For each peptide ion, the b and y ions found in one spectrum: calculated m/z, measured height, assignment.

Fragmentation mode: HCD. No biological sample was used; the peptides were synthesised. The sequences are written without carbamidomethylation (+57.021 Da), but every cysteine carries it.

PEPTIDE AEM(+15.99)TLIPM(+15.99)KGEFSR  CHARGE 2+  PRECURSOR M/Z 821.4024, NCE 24
175.119, 4 = y1
348.122, 7 = b3
409.219, 2 = y3
449.170, 7 = b4
540.779, 2 = y9++
562.254, 28 = b5
595.283, 6 = y5
675.338, 20 = b6
721.363, 14 = y12++
723.378, 3 = y6
772.391, 2 = b7
785.884, 2 = y13++
870.414, 2 = y7
967.467, 100 = y8
1080.551, 21 = y9
1193.635, 4 = y10
1233.585, 2 = b11
1294.682, 3 = y11

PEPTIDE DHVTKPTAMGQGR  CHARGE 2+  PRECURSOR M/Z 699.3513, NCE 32
175.119, 2 = y1
232.140, 1 = y2
253.093, 100 = b2
352.162, 60 = b3
360.199, 1 = y3
417.220, 3 = y4
453.209, 18 = b4
473.250, 2 = y9++
523.774, 1 = y10++
548.261, 2 = y5
573.308, 3 = y11++
581.304, 5 = b5
619.298, 3 = y6
641.838, 12 = y12++
720.346, 3 = y7
817.398, 100 = y8
850.442, 1 = b8
945.493, 20 = y9
1046.541, 53 = y10
1145.609, 18 = y11

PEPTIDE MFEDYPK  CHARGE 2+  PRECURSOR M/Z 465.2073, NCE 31
147.113, 17 = y1
244.166, 100 = y2
279.116, 7 = b2
399.687, 3 = y6++
407.229, 26 = y3
522.256, 17 = y4
523.186, 1 = b4
651.298, 50 = y5
798.367, 68 = y6

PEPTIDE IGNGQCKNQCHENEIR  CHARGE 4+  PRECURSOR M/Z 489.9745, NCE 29
171.113, 5 = b2
175.119, 4 = y1
288.203, 9 = y2
399.199, 3 = y6++
479.214, 3 = y7++
496.554, 2 = y11+++
531.289, 4 = y4
539.240, 1 = y12+++
543.243, 1 = y8++
558.247, 13 = y13+++
596.262, 21 = y14+++
600.265, 7 = y9++
615.269, 100 = y15+++
660.331, 5 = y5
664.312, 4 = y10++
744.328, 9 = y11++
797.390, 3 = y6
808.357, 1 = y12++
836.868, 4 = y13++
957.421, 1 = y7
1199.522, 1 = y9

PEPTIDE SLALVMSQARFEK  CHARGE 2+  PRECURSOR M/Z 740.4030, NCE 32
147.113, 9 = y1
201.123, 48 = b2
272.160, 100 = b3
276.155, 2 = y2
385.245, 38 = b4
423.224, 4 = y3
433.230, 1 = y7++
484.313, 11 = b5
498.750, 6 = y8++
529.295, 1 = b10++
548.284, 12 = y9++
579.325, 6 = y4
604.826, 15 = y10++
615.353, 2 = b6
640.345, 22 = y11++
650.362, 11 = y5
696.887, 2 = y12++
702.385, 1 = b7
778.421, 11 = y6
830.444, 1 = b8
865.453, 43 = y7
901.481, 1 = b9
996.493, 92 = y8
1057.582, 3 = b10
1095.562, 62 = y9
1204.651, 2 = b11
1208.646, 18 = y10
1279.683, 17 = y11
1333.693, 5 = b12

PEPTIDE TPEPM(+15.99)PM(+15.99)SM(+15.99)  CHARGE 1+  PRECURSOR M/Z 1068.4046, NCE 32
166.053, 1 = y1
199.108, 3 = b2
253.085, 5 = y2
328.150, 6 = b3
400.121, 3 = y3
497.173, 100 = y4
572.238, 27 = b5
644.209, 3 = y5
669.291, 1 = b6
741.262, 27 = y6
816.327, 2 = b7
903.359, 7 = b8
967.357, 2 = y8

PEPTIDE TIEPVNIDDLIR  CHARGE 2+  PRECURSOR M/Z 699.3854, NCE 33
175.119, 16 = y1
215.139, 67 = b2
288.203, 4 = y2
344.182, 15 = b3
401.287, 11 = y3
516.314, 15 = y4
527.798, 42 = y9++
592.320, 6 = y10++
631.341, 37 = y5
744.425, 19 = y6
858.468, 50 = y7
957.536, 12 = y8
1054.589, 100 = y9
1183.632, 32 = y10

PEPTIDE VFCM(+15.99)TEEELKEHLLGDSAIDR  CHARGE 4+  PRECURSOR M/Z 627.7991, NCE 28
175.119, 10 = y1
247.144, 21 = b2
290.146, 2 = y2
403.230, 8 = y3
407.175, 6 = b3
423.719, 3 = y8++
474.267, 6 = y4
548.791, 5 = y10++
554.922, 2 = b13+++
561.299, 16 = y5
613.312, 2 = y11++
676.326, 12 = y6
677.360, 7 = y12++
701.341, 17 = y18+++
733.348, 83 = y7
733.902, 6 = y13++
754.684, 100 = y19+++
775.337, 13 = b12++
798.423, 6 = y14++
803.707, 45 = y20+++
831.879, 3 = b13++
846.432, 34 = y8
862.944, 11 = y15++
927.466, 8 = y16++
959.516, 9 = y9
977.989, 19 = y17++
1051.507, 5 = y18++

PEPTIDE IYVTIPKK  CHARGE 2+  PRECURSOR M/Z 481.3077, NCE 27
147.113, 3 = y1
275.208, 1 = y2
277.155, 51 = b2
293.700, 1 = y5++
343.234, 4 = y6++
372.261, 38 = y3
376.223, 5 = b3
424.766, 8 = y7++
477.271, 2 = b4
485.345, 7 = y4
586.392, 37 = y5
590.355, 1 = b5
685.461, 100 = y6
848.524, 33 = y7

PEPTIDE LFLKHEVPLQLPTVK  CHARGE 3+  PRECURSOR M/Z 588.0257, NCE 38
147.113, 17 = y1
222.644, 1 = y4++
246.181, 17 = y2
261.160, 25 = b2
320.202, 2 = b5++
347.229, 8 = y3
374.244, 4 = b3
384.724, 9 = b6++
399.758, 1 = y7++
434.258, 4 = b7++
444.282, 100 = y4
448.284, 12 = y8++
482.784, 3 = b8++
502.339, 2 = b4
557.366, 25 = y5
562.340, 1 = y10++
603.356, 2 = b10++
630.869, 3 = y11++
639.398, 4 = b5
659.898, 1 = b11++
685.424, 24 = y6
694.917, 1 = y12++
768.440, 24 = b6
798.508, 19 = y7
867.509, 14 = b7
895.561, 28 = y8
964.561, 1 = b8
994.630, 3 = y9
1077.646, 1 = b9
1123.672, 2 = y10
1205.704, 1 = b10
1260.731, 1 = y11
1318.788, 1 = b11

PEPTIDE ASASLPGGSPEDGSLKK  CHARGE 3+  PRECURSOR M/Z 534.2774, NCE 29
147.113, 5 = y1
159.076, 9 = b2
230.114, 1 = b3
266.676, 1 = y5++
275.208, 1 = y2
317.146, 3 = b4
324.190, 1 = y6++
430.230, 2 = b5
437.237, 8 = y8++
475.324, 1 = y4
480.753, 1 = y9++
509.264, 1 = y10++
532.345, 4 = y5
537.775, 3 = y11++
586.301, 100 = y12++
642.843, 9 = y13++
647.372, 5 = y6
686.359, 5 = y14++
721.878, 10 = y15++
727.860, 1 = b16++
728.357, 1 = b9
765.394, 3 = y16++
776.415, 1 = y7
873.468, 9 = y8
960.500, 1 = y9
1017.521, 2 = y10
1074.543, 4 = y11
1171.595, 7 = y12